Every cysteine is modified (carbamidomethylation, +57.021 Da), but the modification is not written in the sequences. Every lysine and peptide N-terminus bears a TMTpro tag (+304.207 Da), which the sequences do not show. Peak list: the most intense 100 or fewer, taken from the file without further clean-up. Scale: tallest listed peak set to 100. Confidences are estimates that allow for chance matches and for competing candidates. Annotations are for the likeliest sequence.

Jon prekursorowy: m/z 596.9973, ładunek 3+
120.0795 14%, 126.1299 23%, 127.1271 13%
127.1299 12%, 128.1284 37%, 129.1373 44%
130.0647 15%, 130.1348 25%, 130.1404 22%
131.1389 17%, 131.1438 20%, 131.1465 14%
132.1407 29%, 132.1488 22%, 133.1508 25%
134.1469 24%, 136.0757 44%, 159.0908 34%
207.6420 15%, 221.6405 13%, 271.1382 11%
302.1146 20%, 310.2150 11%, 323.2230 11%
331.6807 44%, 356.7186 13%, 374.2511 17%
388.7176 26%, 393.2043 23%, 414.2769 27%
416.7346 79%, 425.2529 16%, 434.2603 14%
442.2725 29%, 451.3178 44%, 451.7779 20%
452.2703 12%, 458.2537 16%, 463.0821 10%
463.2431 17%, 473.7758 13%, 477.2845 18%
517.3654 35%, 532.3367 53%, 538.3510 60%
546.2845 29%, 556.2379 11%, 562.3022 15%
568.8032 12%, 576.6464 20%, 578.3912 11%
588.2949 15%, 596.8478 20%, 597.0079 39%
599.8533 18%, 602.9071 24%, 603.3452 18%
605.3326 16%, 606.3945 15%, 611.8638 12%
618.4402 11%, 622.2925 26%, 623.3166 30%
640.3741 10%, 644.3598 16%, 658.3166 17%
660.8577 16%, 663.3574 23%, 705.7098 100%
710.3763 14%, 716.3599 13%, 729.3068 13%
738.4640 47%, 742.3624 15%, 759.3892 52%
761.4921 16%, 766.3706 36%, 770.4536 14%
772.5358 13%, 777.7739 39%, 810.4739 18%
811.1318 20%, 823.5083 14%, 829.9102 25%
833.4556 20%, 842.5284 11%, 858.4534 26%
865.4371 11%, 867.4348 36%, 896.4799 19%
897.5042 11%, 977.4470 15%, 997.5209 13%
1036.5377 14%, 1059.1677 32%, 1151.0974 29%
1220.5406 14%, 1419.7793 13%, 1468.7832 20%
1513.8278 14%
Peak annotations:
mz,ion
759.3892,y6
858.4534,y7
442.2725,b1
221.6405,b1(2+)
605.3326,b2
331.6807,b3(2+)
416.7346,b5(2+)
742.3624,y6-NH3
997.5209,y9-NH3
414.2769,a1
271.1382,int(VGN)
136.0757,Y immonium
159.0908,W immonium
126.1299,reporter
127.1271,reporter
127.1299,reporter
128.1284,reporter
129.1373,reporter
130.1348,reporter
130.1404,reporter
131.1389,reporter
131.1438,reporter
131.1465,reporter
132.1407,reporter
132.1488,reporter
133.1508,reporter
134.1469,reporter
ID: HYGLGVVGNWLNR
Probability: 98%
PTMs: only the fixed ones
Molecular formula: C76[13C]7H126N22[15N]2O20
Precursor mass error: -3.1 ppm
Explained intensity: 32%
Protein: Inactive rhomboid protein 2 (RHBDF2, Q6PJF5)
Protein positions: 368-380
Taxon: Homo sapiens
Precursor neutral mass: 1787.970 Da

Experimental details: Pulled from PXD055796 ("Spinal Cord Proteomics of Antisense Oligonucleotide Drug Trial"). Taxonomy: Homo sapiens. Experimental condition: run type: fraction series; material: spinal cord tissue; extract: high-pH reversed-phase peptide fraction; fraction: 25. Proteins were digested with trypsin. The measurements used Orbitrap Astral as the mass spectrometer and HCD for fragmentation.